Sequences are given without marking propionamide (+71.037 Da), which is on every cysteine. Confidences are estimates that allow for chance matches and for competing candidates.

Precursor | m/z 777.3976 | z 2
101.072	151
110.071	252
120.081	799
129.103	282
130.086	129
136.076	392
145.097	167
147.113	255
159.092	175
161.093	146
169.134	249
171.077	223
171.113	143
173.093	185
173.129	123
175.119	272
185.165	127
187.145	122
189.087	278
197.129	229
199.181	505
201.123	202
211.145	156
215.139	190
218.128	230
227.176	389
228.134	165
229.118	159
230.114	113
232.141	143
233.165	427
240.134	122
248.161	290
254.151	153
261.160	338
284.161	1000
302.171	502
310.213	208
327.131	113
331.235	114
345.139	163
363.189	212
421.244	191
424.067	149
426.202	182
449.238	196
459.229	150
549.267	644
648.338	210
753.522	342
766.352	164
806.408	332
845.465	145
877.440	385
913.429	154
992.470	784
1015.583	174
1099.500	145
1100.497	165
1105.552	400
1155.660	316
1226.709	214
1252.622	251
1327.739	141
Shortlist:
* TSLFIDAGTVWDTK	99%
Mods: none
Chemical formula: C71H108N16O23
Precursor error: +2.1 ppm
Neutral mass: 1552.781 Da
Order not fixed by the main ion series: T1-S2, G8-T9
Explained peaks: 120.081: immonium F, 129.103: y1-H2O, 130.086: y1-NH3, 147.113: y1, 159.092: immonium W, 161.093: a2, 171.077: b2-H2O, 173.129: SL-CO internal, 189.087: b2, 201.123: SL internal, 229.118: ID internal, 230.114: AGT internal, 233.165: LF-CO internal, 248.161: y2, 261.160: LF internal, 284.161: b3-H2O, 302.171: b3, 345.139: DAGT internal, 363.189: y3, 421.244: a4, 449.238: b4, 549.267: y4, 648.338: y5, 806.408: y7, 877.440: y8, 992.470: y9, 1105.552: y10, 1252.622: y11

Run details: Protease: trypsin. Which instrument? Q Exactive.